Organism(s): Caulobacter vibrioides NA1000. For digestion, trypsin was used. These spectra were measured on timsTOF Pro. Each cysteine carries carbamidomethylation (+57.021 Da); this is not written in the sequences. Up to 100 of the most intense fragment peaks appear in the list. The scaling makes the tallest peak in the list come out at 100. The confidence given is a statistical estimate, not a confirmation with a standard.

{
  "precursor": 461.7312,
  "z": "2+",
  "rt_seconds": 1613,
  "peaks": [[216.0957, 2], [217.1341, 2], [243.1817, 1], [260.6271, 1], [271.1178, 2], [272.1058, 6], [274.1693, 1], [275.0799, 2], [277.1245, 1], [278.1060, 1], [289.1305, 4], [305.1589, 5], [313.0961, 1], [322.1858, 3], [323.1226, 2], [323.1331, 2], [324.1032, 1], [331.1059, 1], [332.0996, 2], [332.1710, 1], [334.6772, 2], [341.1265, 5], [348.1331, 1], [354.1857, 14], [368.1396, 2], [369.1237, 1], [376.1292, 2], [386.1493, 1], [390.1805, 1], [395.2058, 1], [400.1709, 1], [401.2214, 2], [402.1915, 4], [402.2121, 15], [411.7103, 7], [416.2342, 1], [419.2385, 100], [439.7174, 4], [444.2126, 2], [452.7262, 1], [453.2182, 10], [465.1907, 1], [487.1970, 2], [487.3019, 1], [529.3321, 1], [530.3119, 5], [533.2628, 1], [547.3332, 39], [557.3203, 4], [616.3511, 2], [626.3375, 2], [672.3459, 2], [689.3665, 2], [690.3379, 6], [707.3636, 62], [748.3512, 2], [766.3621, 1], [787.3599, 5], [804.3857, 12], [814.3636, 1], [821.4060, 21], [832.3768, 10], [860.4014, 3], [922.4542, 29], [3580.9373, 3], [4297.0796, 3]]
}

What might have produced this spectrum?
TNCKPFR
Reliability: very strong, 99%

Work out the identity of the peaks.
419.2385 [y3], 707.3636 [y5], 547.3332 [y4], 922.4542 [precursor], 821.4060 [y6], 402.2121 [y3-NH3], 354.1857 [y5²⁺], 804.3857 [y6-NH3], 453.2182 [precursor-NH3²⁺], 690.3379 [y5-NH3], 530.3119 [y4-NH3], 305.1589 [y2-NH3], 289.1305 [int CK], 322.1858 [y2], 487.1970 [b4-NH3], 376.1292 [b3], 275.0799 [int NC], 216.0957 [b2], 274.1693 [y4²⁺], 452.7262 [precursor-H2O²⁺], 348.1331 [a3]

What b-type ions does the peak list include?
b2 and b3.

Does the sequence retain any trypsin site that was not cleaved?
None present.